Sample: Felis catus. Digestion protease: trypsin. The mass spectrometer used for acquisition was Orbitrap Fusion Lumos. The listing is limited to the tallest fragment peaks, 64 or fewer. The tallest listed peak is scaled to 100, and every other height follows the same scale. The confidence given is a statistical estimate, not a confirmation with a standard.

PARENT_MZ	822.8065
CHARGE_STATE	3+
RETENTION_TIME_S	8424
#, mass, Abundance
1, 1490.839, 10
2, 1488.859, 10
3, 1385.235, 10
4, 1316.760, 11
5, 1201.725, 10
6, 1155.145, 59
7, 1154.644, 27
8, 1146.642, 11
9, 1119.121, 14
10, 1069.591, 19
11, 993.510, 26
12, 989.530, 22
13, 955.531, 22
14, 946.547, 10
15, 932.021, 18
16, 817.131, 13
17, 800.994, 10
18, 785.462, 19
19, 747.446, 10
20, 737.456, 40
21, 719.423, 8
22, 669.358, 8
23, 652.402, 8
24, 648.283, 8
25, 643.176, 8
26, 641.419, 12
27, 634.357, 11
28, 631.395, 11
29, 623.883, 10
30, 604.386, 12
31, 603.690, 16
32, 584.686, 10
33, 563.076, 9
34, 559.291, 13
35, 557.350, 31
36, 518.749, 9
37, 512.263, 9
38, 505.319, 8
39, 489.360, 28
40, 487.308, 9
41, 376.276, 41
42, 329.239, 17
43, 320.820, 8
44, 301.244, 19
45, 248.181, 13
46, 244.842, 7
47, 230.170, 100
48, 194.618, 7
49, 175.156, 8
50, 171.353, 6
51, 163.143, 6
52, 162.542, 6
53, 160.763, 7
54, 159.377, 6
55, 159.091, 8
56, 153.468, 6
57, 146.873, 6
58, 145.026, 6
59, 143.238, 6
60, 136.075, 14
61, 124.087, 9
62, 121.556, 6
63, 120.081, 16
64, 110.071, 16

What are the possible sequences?
  (+229.16)-VLN(+0.98)SFSDGLK(+229.16)NIDDLK(+229.16): almost certain

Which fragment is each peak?
- 230.170: intact tag
- 376.276: y1
- 737.456: y9 2+
- 557.350: b3
- 489.360: y2
- 993.510: b7
- 989.530: b14 2+
- 955.531: y13 2+
- 1069.591: y15 2+
- 301.244: a1
- 932.021: b13 2+
- 329.239: b1
- 120.081: immonium F
- 817.131: precursor-NH3 3+
- 604.386: y3
- 946.547: y6
- 652.402: y7 2+

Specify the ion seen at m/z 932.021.
The peak at m/z 932.021 is the ion b13 2+, which here means the first 13 residues (VLNSFSDGLKNID), charge 2+.

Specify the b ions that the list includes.
b1, b3, b7, b13 and b14.

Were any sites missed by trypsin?
1 found, after K10.

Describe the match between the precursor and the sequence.
Theoretical m/z 822.8068; mass error -0.4 ppm.